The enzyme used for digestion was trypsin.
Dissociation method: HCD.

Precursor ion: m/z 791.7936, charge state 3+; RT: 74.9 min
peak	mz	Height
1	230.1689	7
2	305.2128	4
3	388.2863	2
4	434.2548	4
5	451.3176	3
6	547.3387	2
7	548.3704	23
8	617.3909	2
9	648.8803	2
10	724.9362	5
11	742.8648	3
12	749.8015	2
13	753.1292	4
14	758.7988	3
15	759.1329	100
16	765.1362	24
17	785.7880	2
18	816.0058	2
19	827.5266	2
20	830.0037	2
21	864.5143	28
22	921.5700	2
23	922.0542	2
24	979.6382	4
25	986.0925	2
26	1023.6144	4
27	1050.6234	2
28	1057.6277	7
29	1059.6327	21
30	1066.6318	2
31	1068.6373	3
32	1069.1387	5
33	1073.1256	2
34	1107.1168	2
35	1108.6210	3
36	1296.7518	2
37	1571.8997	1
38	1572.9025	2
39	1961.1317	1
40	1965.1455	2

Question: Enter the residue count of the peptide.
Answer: It contains 12 residues.

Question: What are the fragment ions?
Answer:
intact tag	305.2128
b1	434.2548
y1	451.3176
b2	547.3387
y2	548.3704
y3-H3PO4	617.3909
y9-H3PO4++	648.8803
b7++	724.9362
precursor-H3PO4+++	759.1329
precursor-H2O+++	785.7880
y5-H3PO4	827.5266
b9++	830.0037
b10-H3PO4++	864.5143
y11-H3PO4++	921.5700
b3	979.6382
y9-H3PO4	1296.7518

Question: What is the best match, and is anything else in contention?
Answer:
1) (tmtpro)-EIK(tmtpro)PSERPLS(ph)PK(tmtpro) - confident

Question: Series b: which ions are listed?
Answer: b1, b2, b3, b7 and b9.